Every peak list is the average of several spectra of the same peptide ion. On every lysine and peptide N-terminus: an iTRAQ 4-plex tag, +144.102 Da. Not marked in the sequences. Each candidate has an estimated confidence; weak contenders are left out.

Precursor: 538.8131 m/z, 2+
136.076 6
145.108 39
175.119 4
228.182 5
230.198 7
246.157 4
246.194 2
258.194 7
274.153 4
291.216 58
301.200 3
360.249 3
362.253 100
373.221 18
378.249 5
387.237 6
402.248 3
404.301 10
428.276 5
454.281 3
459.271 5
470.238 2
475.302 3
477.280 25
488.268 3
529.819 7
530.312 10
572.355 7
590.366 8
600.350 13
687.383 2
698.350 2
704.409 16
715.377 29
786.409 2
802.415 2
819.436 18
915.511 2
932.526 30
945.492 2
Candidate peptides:
- LDNIDAK (confidence 99%)
Calculated monoisotopic mass: 1075.6117 Da
Share of listed intensity explained: 75%
Bond coverage: 6 of 6
Labelled peaks:
  291.216 y1
  362.253 y2
  477.280 y3
  590.366 y4
  704.409 y5
  819.436 y6
  258.194 b1
  373.221 b2
  600.350 b4
  715.377 b5
  786.409 b6
  572.355 y4-H2O
  687.383 y5-NH3
  802.415 y6-NH3
  470.238 b3-NH3
  698.350 b5-NH3
  230.198 a1
  459.271 a3
  145.108 cleaved tag

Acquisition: Sample: Plasmodium falciparum. Frag. method: HCD.